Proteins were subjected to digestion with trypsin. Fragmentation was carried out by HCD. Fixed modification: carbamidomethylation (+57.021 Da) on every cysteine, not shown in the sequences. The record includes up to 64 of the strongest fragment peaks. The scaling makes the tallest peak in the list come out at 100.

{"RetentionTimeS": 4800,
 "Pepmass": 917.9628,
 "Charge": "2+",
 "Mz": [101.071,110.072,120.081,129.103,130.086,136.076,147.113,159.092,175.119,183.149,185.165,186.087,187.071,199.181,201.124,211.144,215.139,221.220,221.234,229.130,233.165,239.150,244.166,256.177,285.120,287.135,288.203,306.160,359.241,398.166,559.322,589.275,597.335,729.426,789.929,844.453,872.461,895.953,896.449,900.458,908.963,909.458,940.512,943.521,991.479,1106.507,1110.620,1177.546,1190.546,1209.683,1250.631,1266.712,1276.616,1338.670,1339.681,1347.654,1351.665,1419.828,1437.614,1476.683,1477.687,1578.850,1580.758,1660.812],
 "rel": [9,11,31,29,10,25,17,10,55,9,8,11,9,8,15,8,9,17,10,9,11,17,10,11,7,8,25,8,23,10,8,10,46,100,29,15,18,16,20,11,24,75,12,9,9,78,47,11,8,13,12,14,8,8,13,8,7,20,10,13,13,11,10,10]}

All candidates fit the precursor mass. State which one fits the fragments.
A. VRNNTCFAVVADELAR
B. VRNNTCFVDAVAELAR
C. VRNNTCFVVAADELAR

VRNNTCFVDAVAELAR (B). Ion matches (b and y): 9 for A, 17 for B and 11 for C.

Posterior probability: 0.99
Matched peaks:
immonium F	120.081
y1	175.119
int DA	187.071
y2-NH3	229.130
b2-NH3	239.150
b2	256.177
y3	359.241
y5	559.322
b10++	589.275
y7	729.426
y8	844.453
parent-H2O++	908.963
parent-NH3++	909.458
y9	943.521
b8	991.479
b9	1106.507
b10	1177.546
y11	1250.631
b11	1276.616
b12	1347.654
y12	1351.665
b13	1476.683
b13 iso1	1477.687
b15	1660.812